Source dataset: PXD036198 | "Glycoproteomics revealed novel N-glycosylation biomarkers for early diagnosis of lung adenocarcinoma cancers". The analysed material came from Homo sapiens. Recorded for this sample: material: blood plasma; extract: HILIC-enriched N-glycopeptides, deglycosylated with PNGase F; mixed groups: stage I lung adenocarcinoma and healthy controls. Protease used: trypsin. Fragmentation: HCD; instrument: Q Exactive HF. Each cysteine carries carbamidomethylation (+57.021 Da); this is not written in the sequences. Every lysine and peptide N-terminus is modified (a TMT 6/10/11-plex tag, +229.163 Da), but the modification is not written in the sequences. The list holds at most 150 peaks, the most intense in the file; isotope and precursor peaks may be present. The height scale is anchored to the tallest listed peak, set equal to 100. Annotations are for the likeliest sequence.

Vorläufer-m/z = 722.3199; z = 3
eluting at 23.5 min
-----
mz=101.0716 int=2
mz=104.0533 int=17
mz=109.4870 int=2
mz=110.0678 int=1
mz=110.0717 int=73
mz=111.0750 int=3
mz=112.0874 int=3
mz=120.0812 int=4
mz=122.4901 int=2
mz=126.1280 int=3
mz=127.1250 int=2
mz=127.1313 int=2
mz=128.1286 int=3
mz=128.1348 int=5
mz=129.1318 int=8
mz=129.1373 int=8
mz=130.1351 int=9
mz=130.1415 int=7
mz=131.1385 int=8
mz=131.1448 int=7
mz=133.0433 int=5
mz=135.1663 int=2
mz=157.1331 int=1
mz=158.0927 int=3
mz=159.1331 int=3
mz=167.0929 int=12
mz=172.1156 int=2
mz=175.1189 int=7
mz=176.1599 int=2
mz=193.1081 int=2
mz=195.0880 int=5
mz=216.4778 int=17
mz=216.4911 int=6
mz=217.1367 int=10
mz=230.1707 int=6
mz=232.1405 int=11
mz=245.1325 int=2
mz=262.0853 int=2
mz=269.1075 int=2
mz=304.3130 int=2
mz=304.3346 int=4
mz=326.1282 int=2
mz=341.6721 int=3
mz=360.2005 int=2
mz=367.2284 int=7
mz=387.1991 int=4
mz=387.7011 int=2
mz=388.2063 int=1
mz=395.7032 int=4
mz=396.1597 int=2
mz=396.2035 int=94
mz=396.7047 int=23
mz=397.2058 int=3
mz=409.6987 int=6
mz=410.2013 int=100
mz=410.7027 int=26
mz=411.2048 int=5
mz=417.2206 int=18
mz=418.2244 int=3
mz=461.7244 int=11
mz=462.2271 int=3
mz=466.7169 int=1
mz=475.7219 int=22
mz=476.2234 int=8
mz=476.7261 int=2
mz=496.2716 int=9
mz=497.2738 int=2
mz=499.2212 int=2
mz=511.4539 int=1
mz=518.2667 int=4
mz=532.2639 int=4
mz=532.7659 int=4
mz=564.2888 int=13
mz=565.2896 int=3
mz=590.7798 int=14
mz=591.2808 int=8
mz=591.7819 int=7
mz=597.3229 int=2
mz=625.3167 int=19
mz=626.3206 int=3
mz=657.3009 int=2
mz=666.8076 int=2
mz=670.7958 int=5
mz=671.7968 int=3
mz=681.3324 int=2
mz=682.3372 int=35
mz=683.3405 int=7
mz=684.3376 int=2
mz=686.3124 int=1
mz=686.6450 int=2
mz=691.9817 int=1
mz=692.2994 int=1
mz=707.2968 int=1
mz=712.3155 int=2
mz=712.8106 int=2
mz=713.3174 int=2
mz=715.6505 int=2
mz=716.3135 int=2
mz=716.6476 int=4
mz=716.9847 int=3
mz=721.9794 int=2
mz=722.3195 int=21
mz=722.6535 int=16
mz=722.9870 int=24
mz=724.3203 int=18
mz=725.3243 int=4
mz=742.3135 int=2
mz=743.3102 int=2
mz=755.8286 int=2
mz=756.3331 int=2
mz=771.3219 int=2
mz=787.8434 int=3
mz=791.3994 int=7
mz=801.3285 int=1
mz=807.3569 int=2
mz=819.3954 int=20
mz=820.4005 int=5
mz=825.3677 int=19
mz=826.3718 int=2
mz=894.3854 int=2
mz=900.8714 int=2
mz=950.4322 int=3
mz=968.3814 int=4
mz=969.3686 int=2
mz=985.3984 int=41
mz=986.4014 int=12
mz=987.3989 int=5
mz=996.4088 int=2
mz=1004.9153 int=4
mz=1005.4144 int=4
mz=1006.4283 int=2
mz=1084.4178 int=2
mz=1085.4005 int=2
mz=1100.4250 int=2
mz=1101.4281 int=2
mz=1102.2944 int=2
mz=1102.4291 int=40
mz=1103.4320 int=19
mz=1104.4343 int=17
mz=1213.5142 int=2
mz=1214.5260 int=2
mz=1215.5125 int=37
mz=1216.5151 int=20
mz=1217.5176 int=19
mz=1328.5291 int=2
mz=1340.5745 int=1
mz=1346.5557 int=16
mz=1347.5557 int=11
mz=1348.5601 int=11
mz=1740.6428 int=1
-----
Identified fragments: 101.0716 immonium Q | 104.0533 immonium M | 110.0717 immonium H | 111.0750 immonium H iso1 | 112.0874 immonium R-17 | 120.0812 immonium F | 126.1280 reporter ion | 127.1250 reporter ion | 127.1313 reporter ion | 128.1286 reporter ion | 128.1348 reporter ion | 129.1318 reporter ion | 129.1373 reporter ion | 130.1351 reporter ion | 130.1415 reporter ion | 131.1385 reporter ion | 131.1448 reporter ion | 133.0433 immonium C(cam) | 158.0927 y1-17 | 167.0929 internal-GH-28 | 175.1189 y1 | 195.0880 internal-GH | 217.1367 internal-ML-28 | 230.1707 tag ion | 232.1405 y2 | 245.1325 internal-ML | 262.0853 internal-CT | 269.1075 internal-HM | 326.1282 internal-GHM | 341.6721 b4^2+ | 360.2005 y3 | 367.2284 b1 | 410.2013 b5^2+ | 410.7027 b5^2+ iso1 | 411.2048 b5^2+ iso2 | 417.2206 y4 | 418.2244 y4 iso1 | 466.7169 b6-18^2+ | 475.7219 b6^2+ | 476.2234 b6^2+ iso1 | 476.7261 b6^2+ iso2 | 496.2716 b2 | 497.2738 b2 iso1 | 532.2639 b7^2+ | 532.7659 b7^2+ iso1 | 564.2888 y5 | 565.2896 y5 iso1 | 597.3229 a3 | 625.3167 b3 | 626.3206 b3 iso1 | 682.3372 b4 | 683.3405 b4 iso1 | 684.3376 b4 iso2 | 707.2968 y6-17 | 715.6505 prec-18^3+ | 724.3203 y6 | 725.3243 y6 iso1 | 791.3994 a5 | 807.3569 y7-18 | 819.3954 b5 | 820.4005 b5 iso1 | 825.3677 y7 | 826.3718 y7 iso1 | 950.4322 b6 | 985.3984 y8 | 986.4014 y8 iso1 | 987.3989 y8 iso2 | 1100.4250 y9 | 1101.4281 y9 iso1 | 1102.4291 y9 iso2 | 1103.4320 y9 iso3 | 1213.5142 y10 | 1214.5260 y10 iso1
Likeliest peptide: HEEGHMLN(deam)CTCFGQGR picked at isotope +2 (90%)
Modified residues: deamidation on N8
Calculated mass: 2161.9295 Da
Taxon: Homo sapiens